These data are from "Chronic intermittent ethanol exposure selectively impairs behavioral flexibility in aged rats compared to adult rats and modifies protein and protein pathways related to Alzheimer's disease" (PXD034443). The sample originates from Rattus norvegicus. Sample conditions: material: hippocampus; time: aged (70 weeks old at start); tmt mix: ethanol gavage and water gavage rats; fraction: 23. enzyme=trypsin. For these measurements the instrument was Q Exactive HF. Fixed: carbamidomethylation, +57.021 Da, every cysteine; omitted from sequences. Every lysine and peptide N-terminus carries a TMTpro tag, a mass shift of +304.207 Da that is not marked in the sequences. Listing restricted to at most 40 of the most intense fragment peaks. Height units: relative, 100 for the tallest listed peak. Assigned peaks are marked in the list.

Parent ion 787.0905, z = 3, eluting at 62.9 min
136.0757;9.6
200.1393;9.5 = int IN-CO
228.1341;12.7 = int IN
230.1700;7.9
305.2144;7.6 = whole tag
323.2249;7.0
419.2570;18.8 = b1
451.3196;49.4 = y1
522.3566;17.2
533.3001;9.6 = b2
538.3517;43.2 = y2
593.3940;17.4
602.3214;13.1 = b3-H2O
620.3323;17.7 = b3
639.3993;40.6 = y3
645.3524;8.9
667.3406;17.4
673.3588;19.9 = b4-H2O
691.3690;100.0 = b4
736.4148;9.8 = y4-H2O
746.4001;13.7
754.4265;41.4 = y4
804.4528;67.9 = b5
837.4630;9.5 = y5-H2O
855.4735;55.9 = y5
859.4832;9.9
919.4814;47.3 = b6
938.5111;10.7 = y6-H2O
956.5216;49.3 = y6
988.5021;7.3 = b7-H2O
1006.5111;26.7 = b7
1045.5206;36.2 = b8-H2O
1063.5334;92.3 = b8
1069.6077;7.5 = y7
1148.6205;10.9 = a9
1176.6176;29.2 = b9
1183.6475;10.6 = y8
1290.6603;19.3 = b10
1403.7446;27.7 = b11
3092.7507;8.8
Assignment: NNSAIDSGINLTTDTSK
Confidence in the match: 0.99
Mods: only the fixed ones
Formula: C86[13C]14H169N23[15N]4O37
Explained intensity: 88%
Backbone bonds with an ion: 16 of 16
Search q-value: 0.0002
Source protein: Plasma membrane calcium-transporting ATPase 2 (Atp2b2, P11506)
Location: 1209-1225
Protein's organism: Rattus norvegicus
Stretches of unproven order: none